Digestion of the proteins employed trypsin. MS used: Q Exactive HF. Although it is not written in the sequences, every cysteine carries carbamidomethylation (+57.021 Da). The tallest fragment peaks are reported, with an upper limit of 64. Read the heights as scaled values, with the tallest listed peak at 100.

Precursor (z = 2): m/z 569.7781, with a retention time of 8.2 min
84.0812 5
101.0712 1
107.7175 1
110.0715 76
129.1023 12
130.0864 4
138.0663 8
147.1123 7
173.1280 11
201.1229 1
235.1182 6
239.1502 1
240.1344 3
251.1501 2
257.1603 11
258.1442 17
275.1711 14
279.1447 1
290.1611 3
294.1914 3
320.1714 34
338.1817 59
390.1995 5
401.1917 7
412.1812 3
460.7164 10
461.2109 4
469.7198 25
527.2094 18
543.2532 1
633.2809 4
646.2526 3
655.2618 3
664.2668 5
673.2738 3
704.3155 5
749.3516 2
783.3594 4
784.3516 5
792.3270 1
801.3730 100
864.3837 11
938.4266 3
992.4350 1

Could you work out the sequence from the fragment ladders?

Converting the precursor at m/z 569.7781 (2+) to neutral mass gives 1137.542 Da.

Reading the y ions from the C-terminus, with water plus a proton (19.018) as the start:
y1 147.1123: +128.0945 = K
y2 275.1711: +128.0588 = Q
y3 390.1995: +115.0284 = D
y5 633.2809: +243.0814 = a gap, perhaps D + Q, or E + N, or G + W
y6 704.3155: +71.0346 = A
y7 801.3730: +97.0575 = P
y8 938.4266: +137.0536 = H
From the last y ion up to MH+: 200.12 = a gap, perhaps L/I + S, or T + V

b ladder (N-terminus first), start = proton (1.007):
b2 201.1229: +200.1156 = a gap, perhaps L/I + S, or T + V
b3 338.1817: +137.0588 = H
b 749.3516: +411.1699 = an unread stretch
b 864.3837: +115.0321 = D
b 992.4350: +128.0513 = Q
Delta mass, final b ion to full peptide (MH+ minus water): 128.10 = K

What the steps support is [200.1156 Da]HPA[243.0814 Da]DQK; they leave the rest open.

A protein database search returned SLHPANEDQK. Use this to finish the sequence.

200.1156 Da is SL, whose residues add up to 200.116.
243.0814 Da is NE, whose residues add up to 243.086.
Whole peptide: calculated 1137.541 Da, measured 1137.542.

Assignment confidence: 0.99
Labelled peaks:
- 84.0812: K-NH3 immonium
- 101.0712: Q immonium
- 110.0715: H immonium
- 129.1023: y1-H2O
- 130.0864: y1-NH3
- 147.1123: y1
- 173.1280: a2
- 201.1229: b2
- 235.1182: internal-HP
- 251.1501: internal-LH
- 257.1603: y2-H2O
- 258.1442: y2-NH3
- 275.1711: y2
- 320.1714: b3-H2O
- 338.1817: b3
- 390.1995: y3
- 401.1917: y7++
- 412.1812: internal-PANE
- 460.7164: y8-H2O++
- 461.2109: y8-NH3++
- 469.7198: y8++
- 527.2094: internal-PANED
- 633.2809: y5
- 704.3155: y6
- 749.3516: b7
- 783.3594: y7-H2O
- 784.3516: y7-NH3
- 801.3730: y7
- 864.3837: b8
- 938.4266: y8
- 992.4350: b9